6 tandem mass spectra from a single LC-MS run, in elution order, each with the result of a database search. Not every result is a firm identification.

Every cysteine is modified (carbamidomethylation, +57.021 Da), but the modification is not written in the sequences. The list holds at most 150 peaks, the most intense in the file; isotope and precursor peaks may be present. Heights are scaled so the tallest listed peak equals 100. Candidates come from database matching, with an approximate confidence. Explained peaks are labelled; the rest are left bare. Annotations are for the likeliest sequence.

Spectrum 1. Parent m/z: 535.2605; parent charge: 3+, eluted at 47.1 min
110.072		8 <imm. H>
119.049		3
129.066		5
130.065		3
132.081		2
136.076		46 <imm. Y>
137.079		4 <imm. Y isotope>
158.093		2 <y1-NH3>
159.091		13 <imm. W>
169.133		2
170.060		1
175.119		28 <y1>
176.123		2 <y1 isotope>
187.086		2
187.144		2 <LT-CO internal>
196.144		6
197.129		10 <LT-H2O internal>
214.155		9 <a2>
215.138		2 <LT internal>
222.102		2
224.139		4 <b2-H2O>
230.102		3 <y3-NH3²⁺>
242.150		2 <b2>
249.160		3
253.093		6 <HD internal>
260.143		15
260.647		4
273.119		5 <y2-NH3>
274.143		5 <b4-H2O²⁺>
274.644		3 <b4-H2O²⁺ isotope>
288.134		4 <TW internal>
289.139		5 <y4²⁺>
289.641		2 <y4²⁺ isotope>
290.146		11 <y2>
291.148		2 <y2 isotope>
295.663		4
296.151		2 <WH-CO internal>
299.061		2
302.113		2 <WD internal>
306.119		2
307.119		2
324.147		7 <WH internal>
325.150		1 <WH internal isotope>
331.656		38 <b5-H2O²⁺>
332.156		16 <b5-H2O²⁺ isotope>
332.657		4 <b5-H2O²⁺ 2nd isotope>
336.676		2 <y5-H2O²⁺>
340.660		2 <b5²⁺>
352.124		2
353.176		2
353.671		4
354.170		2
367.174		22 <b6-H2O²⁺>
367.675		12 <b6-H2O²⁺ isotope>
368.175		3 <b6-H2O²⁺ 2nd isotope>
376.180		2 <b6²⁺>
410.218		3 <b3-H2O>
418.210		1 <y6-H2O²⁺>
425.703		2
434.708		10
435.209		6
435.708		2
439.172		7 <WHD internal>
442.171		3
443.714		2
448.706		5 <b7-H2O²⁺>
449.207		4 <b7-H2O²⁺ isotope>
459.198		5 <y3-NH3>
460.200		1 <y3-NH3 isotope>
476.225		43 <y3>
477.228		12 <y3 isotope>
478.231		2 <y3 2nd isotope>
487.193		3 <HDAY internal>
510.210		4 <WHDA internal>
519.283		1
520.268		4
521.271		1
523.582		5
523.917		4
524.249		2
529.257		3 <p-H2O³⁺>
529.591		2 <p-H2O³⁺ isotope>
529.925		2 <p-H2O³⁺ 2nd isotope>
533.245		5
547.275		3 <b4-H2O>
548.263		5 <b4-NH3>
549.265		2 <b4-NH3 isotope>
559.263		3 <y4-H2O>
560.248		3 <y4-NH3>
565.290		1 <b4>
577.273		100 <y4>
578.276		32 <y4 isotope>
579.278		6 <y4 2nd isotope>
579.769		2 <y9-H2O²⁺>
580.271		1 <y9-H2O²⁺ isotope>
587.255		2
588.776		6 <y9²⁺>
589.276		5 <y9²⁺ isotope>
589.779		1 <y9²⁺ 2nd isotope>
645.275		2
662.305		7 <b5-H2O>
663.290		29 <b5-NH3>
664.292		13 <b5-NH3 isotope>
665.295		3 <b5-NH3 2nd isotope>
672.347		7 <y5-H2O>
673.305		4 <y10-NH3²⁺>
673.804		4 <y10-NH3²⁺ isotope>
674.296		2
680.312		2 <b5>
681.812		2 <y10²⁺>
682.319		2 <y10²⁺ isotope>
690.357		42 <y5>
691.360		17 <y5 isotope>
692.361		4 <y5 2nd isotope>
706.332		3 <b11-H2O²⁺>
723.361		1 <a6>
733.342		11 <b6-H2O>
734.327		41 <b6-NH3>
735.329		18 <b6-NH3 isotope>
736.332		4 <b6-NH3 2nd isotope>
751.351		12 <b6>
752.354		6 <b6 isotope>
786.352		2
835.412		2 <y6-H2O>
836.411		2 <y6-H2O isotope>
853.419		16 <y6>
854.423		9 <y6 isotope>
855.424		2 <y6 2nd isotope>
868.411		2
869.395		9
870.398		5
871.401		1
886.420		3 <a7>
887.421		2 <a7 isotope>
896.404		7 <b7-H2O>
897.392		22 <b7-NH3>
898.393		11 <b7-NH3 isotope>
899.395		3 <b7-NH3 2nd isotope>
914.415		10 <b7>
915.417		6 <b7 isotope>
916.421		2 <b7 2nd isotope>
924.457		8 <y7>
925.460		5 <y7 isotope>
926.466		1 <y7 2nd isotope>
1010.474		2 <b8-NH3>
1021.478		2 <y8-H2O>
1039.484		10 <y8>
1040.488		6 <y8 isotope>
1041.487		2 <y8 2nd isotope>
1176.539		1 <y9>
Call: QIWHDAYLTWDR (firm)
Molecular formula: C75H102N20O20
Share of listed intensity explained: 87%
Protein match: Neuronal acetylcholine receptor subunit alpha-9 (CHRNA9, Q9UGM1)
Residues: 85-96

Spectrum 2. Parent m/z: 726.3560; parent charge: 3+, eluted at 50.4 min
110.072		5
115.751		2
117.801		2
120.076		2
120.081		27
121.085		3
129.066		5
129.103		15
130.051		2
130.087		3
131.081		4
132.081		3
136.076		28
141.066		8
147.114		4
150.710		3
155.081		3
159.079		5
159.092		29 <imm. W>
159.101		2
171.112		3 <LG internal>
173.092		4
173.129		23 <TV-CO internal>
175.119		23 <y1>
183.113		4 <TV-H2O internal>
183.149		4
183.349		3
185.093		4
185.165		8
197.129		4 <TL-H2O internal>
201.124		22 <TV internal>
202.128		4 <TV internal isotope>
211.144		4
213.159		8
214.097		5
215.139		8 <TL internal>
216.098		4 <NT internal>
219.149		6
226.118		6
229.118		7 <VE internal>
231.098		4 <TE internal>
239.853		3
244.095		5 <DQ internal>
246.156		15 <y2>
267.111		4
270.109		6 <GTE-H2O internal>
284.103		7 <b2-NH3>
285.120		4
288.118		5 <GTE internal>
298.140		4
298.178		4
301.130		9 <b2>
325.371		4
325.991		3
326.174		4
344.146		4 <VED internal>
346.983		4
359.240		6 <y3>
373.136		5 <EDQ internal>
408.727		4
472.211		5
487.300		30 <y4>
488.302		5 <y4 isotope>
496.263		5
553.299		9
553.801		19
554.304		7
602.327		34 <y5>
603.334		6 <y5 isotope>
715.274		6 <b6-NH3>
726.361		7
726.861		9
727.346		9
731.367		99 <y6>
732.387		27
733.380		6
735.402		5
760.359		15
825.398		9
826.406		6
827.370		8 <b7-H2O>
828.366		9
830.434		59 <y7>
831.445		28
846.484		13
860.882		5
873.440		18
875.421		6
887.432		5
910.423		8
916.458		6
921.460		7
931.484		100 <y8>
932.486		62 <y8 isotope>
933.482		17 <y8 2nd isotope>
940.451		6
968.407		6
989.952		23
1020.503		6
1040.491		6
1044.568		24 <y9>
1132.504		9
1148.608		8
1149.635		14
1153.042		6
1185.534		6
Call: WNTDNTLGTEITVEDQLAR isolated at M+1 (good)
Molecular formula: C92H146N26O35
Share of listed intensity explained: 54%
Protein match: Non-selective voltage-gated ion channel VDAC1 (VDAC1, P21796)
Residues: 75-93

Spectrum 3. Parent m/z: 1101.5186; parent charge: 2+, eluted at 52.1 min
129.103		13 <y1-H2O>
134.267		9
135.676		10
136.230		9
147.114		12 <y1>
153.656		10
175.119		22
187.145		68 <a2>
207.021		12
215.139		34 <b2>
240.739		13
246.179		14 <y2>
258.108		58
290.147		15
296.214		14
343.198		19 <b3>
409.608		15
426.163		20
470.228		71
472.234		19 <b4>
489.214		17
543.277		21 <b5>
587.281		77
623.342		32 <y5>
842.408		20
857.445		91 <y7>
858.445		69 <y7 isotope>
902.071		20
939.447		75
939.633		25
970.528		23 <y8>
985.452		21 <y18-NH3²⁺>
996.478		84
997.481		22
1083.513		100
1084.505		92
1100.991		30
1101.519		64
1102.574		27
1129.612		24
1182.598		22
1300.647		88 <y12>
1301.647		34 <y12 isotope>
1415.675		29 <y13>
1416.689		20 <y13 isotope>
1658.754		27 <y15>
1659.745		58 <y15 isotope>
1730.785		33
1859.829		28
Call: TIQEADQDGDSAISFTEFVK isolated at M+1 (fair) or TIQEADQ(deam)DGDSAISFTEFVK (speculative)
Protein match: Calcineurin B homologous protein 1 (CHP1, Q99653)
Residues: 159-178

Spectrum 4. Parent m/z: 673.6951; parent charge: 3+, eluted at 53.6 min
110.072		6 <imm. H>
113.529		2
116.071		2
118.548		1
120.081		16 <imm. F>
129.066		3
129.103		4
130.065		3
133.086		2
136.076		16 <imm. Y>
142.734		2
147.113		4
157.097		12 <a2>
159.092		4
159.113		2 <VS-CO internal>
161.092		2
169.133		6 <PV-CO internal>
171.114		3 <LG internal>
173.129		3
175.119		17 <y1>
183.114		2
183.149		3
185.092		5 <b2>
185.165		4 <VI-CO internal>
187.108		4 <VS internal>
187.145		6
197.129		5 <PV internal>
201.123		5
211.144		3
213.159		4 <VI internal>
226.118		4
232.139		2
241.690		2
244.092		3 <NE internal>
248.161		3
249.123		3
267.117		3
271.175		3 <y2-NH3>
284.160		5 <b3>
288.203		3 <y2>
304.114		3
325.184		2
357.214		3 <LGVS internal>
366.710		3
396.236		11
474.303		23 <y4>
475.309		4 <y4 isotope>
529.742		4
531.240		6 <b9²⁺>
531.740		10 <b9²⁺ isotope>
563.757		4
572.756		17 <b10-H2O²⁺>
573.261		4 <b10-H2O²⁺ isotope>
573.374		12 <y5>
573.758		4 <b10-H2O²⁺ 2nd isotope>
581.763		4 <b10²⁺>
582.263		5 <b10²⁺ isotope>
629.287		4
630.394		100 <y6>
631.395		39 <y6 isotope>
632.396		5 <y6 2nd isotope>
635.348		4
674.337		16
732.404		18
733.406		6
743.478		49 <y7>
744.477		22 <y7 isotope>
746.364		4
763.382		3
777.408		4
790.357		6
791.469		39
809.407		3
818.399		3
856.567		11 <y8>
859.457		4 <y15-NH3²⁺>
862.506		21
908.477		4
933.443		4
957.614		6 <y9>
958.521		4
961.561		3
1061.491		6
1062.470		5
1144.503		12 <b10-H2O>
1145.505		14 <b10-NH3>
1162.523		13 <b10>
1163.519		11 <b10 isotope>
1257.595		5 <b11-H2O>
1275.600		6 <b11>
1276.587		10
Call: SPVYSHFNETLLGVSVIR isolated at M+1 (good)
Molecular formula: C92H144N24O27
Share of listed intensity explained: 66%
Protein match: Multidrug resistance-associated protein 1 (ABCC1, P33527)
Residues: 1149-1166

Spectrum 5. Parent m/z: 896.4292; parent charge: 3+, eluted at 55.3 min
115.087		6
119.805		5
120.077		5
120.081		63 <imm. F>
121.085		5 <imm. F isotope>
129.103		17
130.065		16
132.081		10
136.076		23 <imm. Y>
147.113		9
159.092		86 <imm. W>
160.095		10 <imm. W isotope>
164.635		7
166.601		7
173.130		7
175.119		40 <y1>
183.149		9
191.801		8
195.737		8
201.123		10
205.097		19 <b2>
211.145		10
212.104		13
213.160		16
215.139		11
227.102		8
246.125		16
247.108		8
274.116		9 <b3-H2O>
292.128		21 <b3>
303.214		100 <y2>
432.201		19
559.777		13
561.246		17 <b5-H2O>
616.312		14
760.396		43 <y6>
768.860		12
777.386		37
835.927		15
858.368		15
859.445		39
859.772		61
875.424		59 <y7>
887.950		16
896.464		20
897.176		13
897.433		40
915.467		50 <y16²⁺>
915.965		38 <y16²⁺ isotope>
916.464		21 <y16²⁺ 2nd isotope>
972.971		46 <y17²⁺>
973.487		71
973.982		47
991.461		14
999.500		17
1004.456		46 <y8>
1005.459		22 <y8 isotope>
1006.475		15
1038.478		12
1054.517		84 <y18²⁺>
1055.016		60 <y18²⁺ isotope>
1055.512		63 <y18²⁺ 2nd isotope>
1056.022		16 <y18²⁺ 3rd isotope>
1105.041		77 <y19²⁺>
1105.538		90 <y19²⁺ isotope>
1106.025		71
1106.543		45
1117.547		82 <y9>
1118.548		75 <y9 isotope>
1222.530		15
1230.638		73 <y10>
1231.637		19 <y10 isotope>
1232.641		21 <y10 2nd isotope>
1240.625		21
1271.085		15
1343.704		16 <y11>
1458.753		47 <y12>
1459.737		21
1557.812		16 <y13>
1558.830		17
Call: FGSWTYDGSQVDIILEDQDVDKR isolated at M+1 (good)
Molecular formula: C118H176N30O42
Share of listed intensity explained: 62%
Protein match: Neuronal acetylcholine receptor subunit alpha-5 (CHRNA5, P30532)
Residues: 188-210

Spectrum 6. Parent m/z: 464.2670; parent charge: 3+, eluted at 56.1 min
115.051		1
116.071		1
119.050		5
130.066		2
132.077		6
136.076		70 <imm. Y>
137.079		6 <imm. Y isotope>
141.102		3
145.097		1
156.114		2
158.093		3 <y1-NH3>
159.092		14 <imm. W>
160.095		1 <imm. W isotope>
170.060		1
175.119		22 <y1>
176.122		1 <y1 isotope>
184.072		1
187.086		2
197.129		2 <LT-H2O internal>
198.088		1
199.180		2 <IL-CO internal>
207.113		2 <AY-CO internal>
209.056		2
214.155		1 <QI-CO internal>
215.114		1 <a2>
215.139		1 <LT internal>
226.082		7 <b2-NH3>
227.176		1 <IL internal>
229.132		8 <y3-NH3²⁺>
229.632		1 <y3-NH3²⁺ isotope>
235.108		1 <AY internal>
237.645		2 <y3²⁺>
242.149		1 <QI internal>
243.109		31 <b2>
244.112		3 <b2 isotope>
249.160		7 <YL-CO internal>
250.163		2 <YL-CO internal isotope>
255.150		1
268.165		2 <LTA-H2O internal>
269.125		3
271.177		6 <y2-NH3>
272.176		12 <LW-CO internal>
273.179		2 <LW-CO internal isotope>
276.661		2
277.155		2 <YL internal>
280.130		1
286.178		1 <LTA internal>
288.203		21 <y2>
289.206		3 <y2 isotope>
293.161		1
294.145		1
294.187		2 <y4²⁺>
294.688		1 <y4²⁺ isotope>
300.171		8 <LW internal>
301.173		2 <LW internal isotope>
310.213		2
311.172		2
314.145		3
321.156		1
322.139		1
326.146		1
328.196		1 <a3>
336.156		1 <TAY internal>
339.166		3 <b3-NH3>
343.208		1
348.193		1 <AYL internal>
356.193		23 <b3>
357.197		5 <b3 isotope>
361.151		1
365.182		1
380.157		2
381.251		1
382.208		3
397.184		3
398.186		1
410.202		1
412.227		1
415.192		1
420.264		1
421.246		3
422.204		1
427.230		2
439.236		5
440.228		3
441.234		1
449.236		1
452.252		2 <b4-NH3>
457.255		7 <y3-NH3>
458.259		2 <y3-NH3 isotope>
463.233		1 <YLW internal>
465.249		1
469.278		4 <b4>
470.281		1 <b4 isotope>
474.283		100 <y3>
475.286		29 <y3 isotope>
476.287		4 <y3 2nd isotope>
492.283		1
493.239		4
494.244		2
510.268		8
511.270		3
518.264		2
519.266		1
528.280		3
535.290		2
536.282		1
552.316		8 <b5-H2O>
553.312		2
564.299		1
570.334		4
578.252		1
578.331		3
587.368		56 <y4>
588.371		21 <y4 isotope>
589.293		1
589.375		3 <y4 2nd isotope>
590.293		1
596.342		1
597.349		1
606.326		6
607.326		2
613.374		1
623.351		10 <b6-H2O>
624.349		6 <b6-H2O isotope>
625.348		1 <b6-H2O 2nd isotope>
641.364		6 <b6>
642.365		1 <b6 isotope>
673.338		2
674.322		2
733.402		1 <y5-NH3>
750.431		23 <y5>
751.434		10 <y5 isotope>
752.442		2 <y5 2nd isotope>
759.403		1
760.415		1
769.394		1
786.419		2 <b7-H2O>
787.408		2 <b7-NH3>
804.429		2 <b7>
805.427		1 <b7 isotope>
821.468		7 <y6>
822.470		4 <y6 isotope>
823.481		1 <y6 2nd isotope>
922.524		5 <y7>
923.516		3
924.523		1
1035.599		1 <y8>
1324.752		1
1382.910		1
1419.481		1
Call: NQILTAYLWIR (firm)
Molecular formula: C66H103N17O16
Share of listed intensity explained: 82%
Protein match: Neuronal acetylcholine receptor subunit alpha-9 (CHRNA9, Q9UGM1)
Residues: 74-84

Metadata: Taxon: Homo sapiens. The sample was digested using trypsin. Note that fragmentation was by HCD.